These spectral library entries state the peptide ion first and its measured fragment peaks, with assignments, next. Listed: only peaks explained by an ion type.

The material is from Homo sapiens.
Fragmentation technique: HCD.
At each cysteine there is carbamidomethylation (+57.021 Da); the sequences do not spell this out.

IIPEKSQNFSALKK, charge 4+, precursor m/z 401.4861
BEGIN PEAKS
Mz 120.081 Int 42 imm(F),
Mz 129.102 Int 100 y1-H2O,
Mz 130.086 Int 21 y1-NH3,
Mz 147.112 Int 21 y1,
Mz 199.180 Int 58 a2,
Mz 227.175 Int 9 b2,
Mz 257.196 Int 2 y2-H2O,
Mz 275.207 Int 9 y2,
Mz 388.291 Int 3 y3,
Mz 459.327 Int 7 y4,
Mz 459.587 Int 8 y12^3,
Mz 546.361 Int 13 y5,
Mz 640.351 Int 6 y11^2,
Mz 693.431 Int 3 y6,
Mz 1022.573 Int 2 y9
END PEAKS
Probability: 0.99

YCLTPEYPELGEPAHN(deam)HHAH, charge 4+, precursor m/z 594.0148
BEGIN PEAKS
Mz 110.071 Int 18 imm(H),
Mz 136.076 Int 100 imm(Y),
Mz 156.077 Int 41 y1,
Mz 181.097 Int 11 internal-TP-H2O,
Mz 187.071 Int 6 internal-GE,
Mz 197.129 Int 7 internal-LT-H2O,
Mz 199.108 Int 27 internal-TP,
Mz 209.103 Int 7 y2-H2O,
Mz 215.139 Int 19 internal-LT,
Mz 225.123 Int 7 internal-EL-H2O,
Mz 227.103 Int 51 internal-PE,
Mz 227.114 Int 11 y2,
Mz 243.134 Int 5 internal-EL,
Mz 274.123 Int 4 internal-CL,
Mz 284.125 Int 4 internal-GEP,
Mz 296.107 Int 4 a2,
Mz 300.155 Int 5 internal-ELG,
Mz 324.101 Int 23 b2,
Mz 328.151 Int 7 internal-TPE,
Mz 340.186 Int 8 internal-PEL,
Mz 357.159 Int 4 internal-CLT-H2O,
Mz 364.172 Int 7 y3,
Mz 375.170 Int 6 internal-CLT,
Mz 390.167 Int 13 internal-PEY,
Mz 437.184 Int 7 b3,
Mz 501.231 Int 7 y4,
Mz 520.222 Int 6 b4-H2O,
Mz 526.251 Int 5 internal-PELGE,
Mz 538.233 Int 13 b4,
Mz 616.259 Int 7 y5,
Mz 695.300 Int 4 internal-PAHN(deam)HH,
Mz 753.318 Int 5 y6,
Mz 764.327 Int 6 b6,
Mz 921.407 Int 16 y8,
Mz 1107.471 Int 5 y10,
Mz 1220.549 Int 3 y11
END PEAKS
Probability: 0.99

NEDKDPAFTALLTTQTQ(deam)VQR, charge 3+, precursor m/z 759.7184
BEGIN PEAKS
Mz 101.071 Int 8 imm(Q),
Mz 120.081 Int 45 imm(F),
Mz 173.092 Int 6 internal-TA,
Mz 175.119 Int 29 y1,
Mz 197.129 Int 21 internal-LT-H2O,
Mz 215.140 Int 10 internal-LT,
Mz 230.114 Int 9 internal-TQ,
Mz 244.093 Int 9 b2,
Mz 303.177 Int 6 y2,
Mz 402.245 Int 11 y3,
Mz 500.724 Int 41 b9-H2O^2,
Mz 509.728 Int 21 b9^2,
Mz 531.289 Int 18 y4,
Mz 536.243 Int 35 b10-H2O^2,
Mz 545.245 Int 23 b10^2,
Mz 602.242 Int 12 b5,
Mz 632.335 Int 27 y5,
Mz 770.333 Int 18 b7,
Mz 861.444 Int 46 y7,
Mz 917.400 Int 11 b8,
Mz 962.493 Int 100 y8,
Mz 1057.569 Int 9 y9-H2O,
Mz 1075.578 Int 42 y9,
Mz 1089.485 Int 32 b10,
Mz 1188.655 Int 9 y10,
Mz 1202.581 Int 9 b11
END PEAKS
Probability: 0.98